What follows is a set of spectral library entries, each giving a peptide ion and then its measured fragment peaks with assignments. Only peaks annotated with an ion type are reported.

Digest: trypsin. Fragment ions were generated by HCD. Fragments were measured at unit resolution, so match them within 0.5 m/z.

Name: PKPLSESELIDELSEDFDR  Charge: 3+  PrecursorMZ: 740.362
158.06 = 17 "y1-NH3" | 175.09 = 38 "y1" | 226.09 = 25 "b2" | 273.06 = 26 "y2-NH3" | 437.14 = 33 "y3" | 535.18 = 16 "y4-NH3" | 605.68 = 19 "b11^2" | 681.12 = 25 "y5" | 768.23 = 100 "y6" | 784.85 = 18 "y13^2" |
863.38 = 16 "y7-H2O" | 881.34 = 24 "y7" | 981.39 = 35 "b9" | 1010.29 = 18 "y8" | 1125.38 = 70 "y9" | 1238.50 = 17 "y10" | 1351.55 = 17 "y11"
Conf.: 99%

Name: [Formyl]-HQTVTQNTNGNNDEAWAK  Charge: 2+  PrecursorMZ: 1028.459
147.10 = 26 "y1" | 159.07 = 44 "W immonium" | 166.09 = 37 "b1" | 218.14 = 48 "y2" | 266.06 = 22 "a2" | 275.97 = 35 "b2-H2O" | 294.12 = 100 "b2" | 377.13 = 91 "b3-H2O" | 395.10 = 48 "b3" | 404.15 = 38 "y3" |
475.19 = 39 "y4" | 476.11 = 62 "b4-H2O" | 477.02 = 27 "b4-H2O isotope" | 577.17 = 21 "b5-H2O" | 604.24 = 42 "y5" | 695.22 = 33 "a6" | 723.36 = 29 "b6" | 782.29 = 32 "y14^2 or b14-H2O^2" | 837.28 = 22 "b7" | 1004.37 = 32 "y9" |
1118.45 = 22 "y10" | 1219.45 = 23 "y11" | 1333.52 = 25 "y12" | 1562.53 = 47 "y14"
Conf.: 90%